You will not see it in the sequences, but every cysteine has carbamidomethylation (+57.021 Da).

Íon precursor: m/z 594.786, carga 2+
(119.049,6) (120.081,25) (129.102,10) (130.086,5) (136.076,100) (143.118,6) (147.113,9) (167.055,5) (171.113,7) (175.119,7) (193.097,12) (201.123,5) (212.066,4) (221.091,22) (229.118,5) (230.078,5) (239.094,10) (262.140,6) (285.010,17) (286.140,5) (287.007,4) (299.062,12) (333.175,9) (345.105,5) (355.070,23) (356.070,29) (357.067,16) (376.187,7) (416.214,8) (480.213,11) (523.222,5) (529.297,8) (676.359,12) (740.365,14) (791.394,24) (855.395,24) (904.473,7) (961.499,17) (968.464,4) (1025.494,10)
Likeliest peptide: YGIDFLM(ox)ADK
P(correct): 0.99
Chemical formula: C54H81N11O17S; Monoisotopic mass: 1187.5533 Da; Share of listed intensity explained: 70%; Bonds covered: 8 of 9; Observed mass: 1187.557 Da; Order not fixed by the main ion series: F5-L6
Assigned peaks:
ion	m/z
imm(F)	120.08
y1-H2O	129.10
y1-NH3	130.09
imm(Y)	136.08
int GI-CO	143.12
y1	147.11
int GI	171.11
a2	193.10
int ID-CO	201.12
b2	221.09
int ID	229.12
y2	262.14
int GID	286.14
y3	333.18
int IDF	376.19
y4-CH4SO	416.21
y4	480.21
int DFLM(ox)	523.22
y5-CH4SO	529.30
y6	740.37
y7-CH4SO	791.39
y7	855.40
y8-CH4SO	904.47
y9-CH4SO	961.50
y8	968.46
y9	1025.49

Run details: Digested with trypsin. Instrument used: Q Exactive. Fragmentation used: HCD.